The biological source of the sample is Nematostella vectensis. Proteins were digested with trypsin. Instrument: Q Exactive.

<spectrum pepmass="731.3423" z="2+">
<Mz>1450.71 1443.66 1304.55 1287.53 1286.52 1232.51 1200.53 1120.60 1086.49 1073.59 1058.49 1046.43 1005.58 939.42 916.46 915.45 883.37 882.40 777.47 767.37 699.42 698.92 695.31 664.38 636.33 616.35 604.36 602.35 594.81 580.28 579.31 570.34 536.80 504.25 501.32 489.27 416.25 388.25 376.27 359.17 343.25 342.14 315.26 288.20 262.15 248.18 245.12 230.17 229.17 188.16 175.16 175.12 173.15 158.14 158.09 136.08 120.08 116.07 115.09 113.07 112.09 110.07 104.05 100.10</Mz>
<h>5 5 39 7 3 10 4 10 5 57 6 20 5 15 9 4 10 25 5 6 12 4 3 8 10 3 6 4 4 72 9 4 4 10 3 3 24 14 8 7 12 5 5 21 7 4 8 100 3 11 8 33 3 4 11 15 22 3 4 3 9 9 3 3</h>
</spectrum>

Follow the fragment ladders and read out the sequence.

A precursor at m/z 731.3423 with charge 2+ means a neutral mass of 1460.670 Da.

Take water plus a proton (19.018) as the start and read the y series from the C-terminus:
y1 175.12: +156.10 = R
y2 262.15: +87.03 = S
y ion 580.28: +318.13 = residues not identified by this step
y ion 695.31: +115.03 = D
y ion 883.37: +188.06 = a gap, perhaps G + M, or S + T
y ion 1046.43: +163.06 = Y
Going from the last y ion to the whole peptide (MH+): 415.25 = W with the terminal +229.16

b ladder, read from the N-terminal end, beginning with a proton (1.007):
b1 416.25: +415.24 = W with the terminal +229.16
b2 579.31: +163.06 = Y
b3 636.33: +57.02 = G
b4 767.37: +131.04 = M
b5 882.40: +115.03 = D
b6 939.42: +57.02 = G
b7 1086.49: +147.07 = F
b8 1200.53: +114.04 = N
Step from the final b ion to the whole peptide (MH+ - H2O): 243.14 = a gap, perhaps R + S

So the match is [+229.1629]-WYGMDGFNSR, and its mass works out to 1460.671 Da.

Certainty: almost certain
Explained peaks:
mz,ion
104.05,M immonium
112.09,R-NH3 immonium
120.08,F immonium
136.08,Y immonium
158.09,y1-NH3
175.12,y1
230.17,intact tag
245.12,y2-NH3
262.15,y2
359.17,y3-NH3
388.25,a1
416.25,b1
579.31,b2
580.28,y5
636.33,b3
695.31,y6
767.37,b4
882.40,b5
883.37,y8
939.42,b6
1046.43,y9
1058.49,a7
1086.49,b7
1200.53,b8